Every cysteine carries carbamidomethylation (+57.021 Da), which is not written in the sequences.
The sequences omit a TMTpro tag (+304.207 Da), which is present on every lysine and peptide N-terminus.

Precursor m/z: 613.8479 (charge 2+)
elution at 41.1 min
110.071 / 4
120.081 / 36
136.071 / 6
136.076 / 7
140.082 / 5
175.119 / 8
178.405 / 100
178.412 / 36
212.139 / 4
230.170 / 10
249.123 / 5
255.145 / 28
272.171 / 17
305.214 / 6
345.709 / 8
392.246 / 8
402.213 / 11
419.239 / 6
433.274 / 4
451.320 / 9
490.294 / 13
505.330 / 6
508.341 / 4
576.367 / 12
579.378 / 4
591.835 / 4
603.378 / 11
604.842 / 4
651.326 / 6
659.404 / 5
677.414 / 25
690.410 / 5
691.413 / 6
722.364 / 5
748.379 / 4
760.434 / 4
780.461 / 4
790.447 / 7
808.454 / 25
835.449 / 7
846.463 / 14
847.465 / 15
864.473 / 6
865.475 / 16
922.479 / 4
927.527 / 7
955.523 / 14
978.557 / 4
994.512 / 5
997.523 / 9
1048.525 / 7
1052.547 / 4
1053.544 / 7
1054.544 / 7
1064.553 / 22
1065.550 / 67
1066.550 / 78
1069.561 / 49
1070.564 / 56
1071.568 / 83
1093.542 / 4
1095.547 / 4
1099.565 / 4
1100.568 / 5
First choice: SLATMFPR
Estimated confidence: firm
Could also be: nothing close
Formula: C49[13C]7H92N12[15N]2O14S | Theoretical neutral mass: 1225.6814 Da | Mass error: -0.1 ppm | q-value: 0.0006 | Protein match: UBX domain-containing protein 4 (UBXN4, Q92575) | Position in protein: 361-368 | Peptide ends: one end was not made by the enzyme | Residues the ladder does not order: none
Peak annotations:
110.071 / 4 n/a
120.081 / 36 Imm-F
136.071 / 6 n/a
136.076 / 7 n/a
140.082 / 5 n/a
175.119 / 8 y1
178.405 / 100 n/a
178.412 / 36 n/a
212.139 / 4 n/a
230.170 / 10 n/a
249.123 / 5 n/a
255.145 / 28 y2-NH3
272.171 / 17 y2
305.214 / 6 cleaved tag
345.709 / 8 n/a
392.246 / 8 b1
402.213 / 11 y3-NH3
419.239 / 6 y3
433.274 / 4 n/a
451.320 / 9 n/a
490.294 / 13 n/a
505.330 / 6 b2
508.341 / 4 n/a
576.367 / 12 b3
579.378 / 4 n/a
591.835 / 4 n/a
603.378 / 11 n/a
604.842 / 4 p-H2O²⁺
651.326 / 6 y5
659.404 / 5 b4-H2O
677.414 / 25 b4
690.410 / 5 n/a
691.413 / 6 n/a
722.364 / 5 y6
748.379 / 4 n/a
760.434 / 4 n/a
780.461 / 4 a5
790.447 / 7 b5-H2O
808.454 / 25 b5
835.449 / 7 y7
846.463 / 14 n/a
847.465 / 15 n/a
864.473 / 6 n/a
865.475 / 16 n/a
922.479 / 4 n/a
927.527 / 7 a6
955.523 / 14 b6
978.557 / 4 n/a
994.512 / 5 n/a
997.523 / 9 n/a
1048.525 / 7 n/a
1052.547 / 4 n/a
1053.544 / 7 n/a
1054.544 / 7 n/a
1064.553 / 22 n/a
1065.550 / 67 n/a
1066.550 / 78 n/a
1069.561 / 49 n/a
1070.564 / 56 n/a
1071.568 / 83 n/a
1093.542 / 4 n/a
1095.547 / 4 n/a
1099.565 / 4 n/a
1100.568 / 5 n/a

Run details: The biological material was derived from Homo sapiens. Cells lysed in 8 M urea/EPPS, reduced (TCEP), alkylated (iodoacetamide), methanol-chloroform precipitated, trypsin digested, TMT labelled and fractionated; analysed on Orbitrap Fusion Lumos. Enzyme used for proteolysis: trypsin. MS2 spectra: HCD, acquired on Orbitrap Fusion Lumos.